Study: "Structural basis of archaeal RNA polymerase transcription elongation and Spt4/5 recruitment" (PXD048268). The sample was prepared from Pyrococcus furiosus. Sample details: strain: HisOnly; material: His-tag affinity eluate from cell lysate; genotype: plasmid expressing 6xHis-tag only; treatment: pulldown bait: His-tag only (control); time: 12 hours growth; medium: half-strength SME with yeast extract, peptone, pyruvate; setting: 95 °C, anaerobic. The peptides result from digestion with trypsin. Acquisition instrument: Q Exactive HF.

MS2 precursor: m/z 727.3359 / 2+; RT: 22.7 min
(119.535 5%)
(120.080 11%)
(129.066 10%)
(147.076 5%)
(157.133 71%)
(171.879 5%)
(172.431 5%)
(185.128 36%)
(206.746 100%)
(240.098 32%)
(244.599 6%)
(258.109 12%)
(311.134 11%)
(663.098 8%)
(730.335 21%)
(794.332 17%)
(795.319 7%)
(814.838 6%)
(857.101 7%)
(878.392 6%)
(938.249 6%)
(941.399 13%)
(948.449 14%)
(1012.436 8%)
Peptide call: AIEQAFGNEM[+15.9949]AEK
Probability correct: 90%
Molecular formula: C61H96N16O23S | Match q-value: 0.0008 | Protein: CRISPR system Cmr endoribonuclease Cmr4 (cmr4, Q8U1S9) | Organism: Pyrococcus furiosus | Observed mass: 1452.657 Da
Fragment ions:
(119.535 5%) (?)
(120.080 11%) (imm F)
(129.066 10%) (?)
(147.076 5%) (?)
(157.133 71%) (a2+)
(171.879 5%) (?)
(172.431 5%) (?)
(185.128 36%) (b2+)
(206.746 100%) (?)
(240.098 32%) (?)
(244.599 6%) (?)
(258.109 12%) (?)
(311.134 11%) (?)
(663.098 8%) (?)
(730.335 21%) (y7-CH4SO+)
(794.332 17%) (y7+)
(795.319 7%) (?)
(814.838 6%) (?)
(857.101 7%) (?)
(878.392 6%) (?)
(938.249 6%) (?)
(941.399 13%) (y8+)
(948.449 14%) (?)
(1012.436 8%) (y9+)